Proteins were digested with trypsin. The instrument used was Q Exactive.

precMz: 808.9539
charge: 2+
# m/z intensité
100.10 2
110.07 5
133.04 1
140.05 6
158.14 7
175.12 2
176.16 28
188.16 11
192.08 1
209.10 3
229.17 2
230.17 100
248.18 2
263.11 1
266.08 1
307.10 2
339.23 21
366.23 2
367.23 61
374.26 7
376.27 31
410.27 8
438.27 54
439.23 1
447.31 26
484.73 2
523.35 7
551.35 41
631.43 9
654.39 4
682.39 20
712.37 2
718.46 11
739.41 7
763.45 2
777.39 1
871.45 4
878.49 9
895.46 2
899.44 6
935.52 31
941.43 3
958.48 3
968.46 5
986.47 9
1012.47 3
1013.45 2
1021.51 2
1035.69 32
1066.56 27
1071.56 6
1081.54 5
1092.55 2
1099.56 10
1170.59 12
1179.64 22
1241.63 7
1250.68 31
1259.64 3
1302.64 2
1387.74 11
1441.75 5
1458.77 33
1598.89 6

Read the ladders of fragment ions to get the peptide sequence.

Precursor neutral mass is 1615.893 Da (m/z 808.9539, charge state 2+).

y series, C-terminal residue first, counted from water plus a proton (19.018):
y1 376.27: +357.25 = K(+229.16)
y2 447.31: +71.04 = A
y4 631.43: +184.12 = tentatively A + L/I, order unknown
y5 718.46: +87.03 = S
y6 878.49: +160.03 = C(+57.02)
y7 935.52: +57.03 = G
y8 1066.56: +131.04 = M
y9 1179.64: +113.08 = L/I
y10 1250.68: +71.04 = A
Remaining mass between the last y ion and MH+: 366.22 = H with the terminal +229.16

b series, N-terminal residue first, counted from a proton (1.007):
b1 367.23: +366.22 = H with the terminal +229.16
b2 438.27: +71.04 = A
b3 551.35: +113.08 = L/I
b4 682.39: +131.04 = M
b5 739.41: +57.02 = G
b6 899.44: +160.03 = C(+57.02)
b7 986.47: +87.03 = S
b8 1099.56: +113.09 = L/I
b9 1170.59: +71.03 = A
b10 1241.63: +71.04 = A
From the end of the b ladder to the whole peptide (MH+, less water): 357.26 = K(+229.16)

Spectrum assigned to [TMT6plex]-HALMGC[Carbamidomethyl]SIAAK[TMT6plex] (calc. 1615.894 Da). The steps do not tell L from I, so the letters chosen there are not shown by the ladders.

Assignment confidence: 0.99
Fragment ions: 110.07 = immonium H; 133.04 = immonium C(cam); 230.17 = whole tag; 339.23 = a1; 367.23 = b1; 376.27 = y1; 410.27 = a2; 438.27 = b2; 447.31 = y2; 484.73 = b7-18(2+); 523.35 = a3; 551.35 = b3; 631.43 = y4; 654.39 = a4; 682.39 = b4; 718.46 = y5; 739.41 = b5; 871.45 = a6; 878.49 = y6; 899.44 = b6; 935.52 = y7; 958.48 = a7; 968.46 = b7-18; 986.47 = b7; 1066.56 = y8; 1071.56 = a8; 1081.54 = b8-18; 1099.56 = b8; 1170.59 = b9; 1179.64 = y9; 1241.63 = b10; 1250.68 = y10